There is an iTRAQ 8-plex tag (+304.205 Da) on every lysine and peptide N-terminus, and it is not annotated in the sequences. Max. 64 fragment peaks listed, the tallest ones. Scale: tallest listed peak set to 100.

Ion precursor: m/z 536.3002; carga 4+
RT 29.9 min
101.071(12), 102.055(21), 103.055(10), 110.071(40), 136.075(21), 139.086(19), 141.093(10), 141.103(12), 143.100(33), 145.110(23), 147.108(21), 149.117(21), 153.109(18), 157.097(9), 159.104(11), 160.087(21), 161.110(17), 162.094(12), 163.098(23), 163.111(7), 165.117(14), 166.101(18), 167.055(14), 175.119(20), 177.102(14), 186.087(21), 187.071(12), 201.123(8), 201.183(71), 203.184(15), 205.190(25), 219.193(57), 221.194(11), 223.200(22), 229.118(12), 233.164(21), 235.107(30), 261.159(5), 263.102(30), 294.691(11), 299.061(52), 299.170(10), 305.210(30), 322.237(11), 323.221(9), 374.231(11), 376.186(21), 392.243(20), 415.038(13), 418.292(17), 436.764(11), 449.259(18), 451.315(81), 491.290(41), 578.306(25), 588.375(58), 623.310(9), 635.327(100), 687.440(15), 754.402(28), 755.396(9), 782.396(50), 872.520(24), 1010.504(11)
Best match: SGEGFIDFIGQVHK
Assignment confidence: 99%
Monoisotopic mass: 2141.1731 Da
Cleavages seen: 10 of 13
Residues the ladder does not order: I6-D7, F8-I9, G10-Q11
Matched peaks:
| m/z | ion |
|---|---|
| 101.07 | Imm-Q |
| 102.06 | Imm-E |
| 110.07 | Imm-H |
| 294.69 | y2^2 |
| 299.17 | int. IGQ |
| 305.21 | cleaved tag |
| 376.19 | int. FID |
| 392.24 | b1 |
| 436.76 | y5^2 |
| 449.26 | b2 |
| 451.32 | y1 |
| 578.31 | b3 |
| 588.38 | y2 |
| 635.33 | b4 |
| 687.44 | y3 |
| 754.40 | a5 |
| 782.40 | b5 |
| 872.52 | y5 |
| 1010.50 | b7 |

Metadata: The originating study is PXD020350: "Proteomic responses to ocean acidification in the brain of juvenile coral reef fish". The sample derives from Acanthochromis polyacanthus. Recorded for this sample: material: whole brain; time: juvenile, 5 weeks old; extract: protein, tryptic peptides, SCX fractionated; mixed channels: control and elevated CO2 (short-term, long-term, inter-generational) for sensitive and tolerant parental phenotypes. Protein digestion was performed with trypsin. The instrument in this experiment was Q Exactive HF.